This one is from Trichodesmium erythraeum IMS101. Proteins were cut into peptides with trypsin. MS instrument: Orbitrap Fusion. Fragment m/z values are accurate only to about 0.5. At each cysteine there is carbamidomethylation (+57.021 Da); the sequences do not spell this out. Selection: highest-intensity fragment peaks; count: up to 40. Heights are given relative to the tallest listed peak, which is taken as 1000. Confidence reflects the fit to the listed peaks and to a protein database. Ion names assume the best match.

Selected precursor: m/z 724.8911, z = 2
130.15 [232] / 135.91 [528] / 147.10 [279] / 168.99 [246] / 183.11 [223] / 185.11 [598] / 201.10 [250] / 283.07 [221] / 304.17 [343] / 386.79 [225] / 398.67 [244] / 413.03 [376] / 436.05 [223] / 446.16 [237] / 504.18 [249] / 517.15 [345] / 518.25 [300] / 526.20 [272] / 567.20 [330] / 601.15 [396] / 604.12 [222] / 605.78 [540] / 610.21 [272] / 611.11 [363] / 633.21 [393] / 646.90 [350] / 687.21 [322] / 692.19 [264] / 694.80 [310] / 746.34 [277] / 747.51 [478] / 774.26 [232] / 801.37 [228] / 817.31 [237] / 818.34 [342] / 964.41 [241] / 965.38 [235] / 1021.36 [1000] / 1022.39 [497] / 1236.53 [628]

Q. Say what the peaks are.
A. 1021.36 y9; 1236.53 y11; 185.11 a2; 1022.39 y9 iso1; 633.21 y5; 517.15 y4-NH3; 304.17 y2; 746.34 y6; 964.41 y8; 817.31 y7; 283.07 b3-NH3

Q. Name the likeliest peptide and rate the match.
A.
  VISQGFALVTEER (prob. 99%)

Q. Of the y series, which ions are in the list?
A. y2, y5, y6, y7, y8, y9 and y11.

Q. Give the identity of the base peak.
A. The peak at m/z 1021.36 is the ion y9, which here means the last 9 residues (GFALVTEER), charge 1+.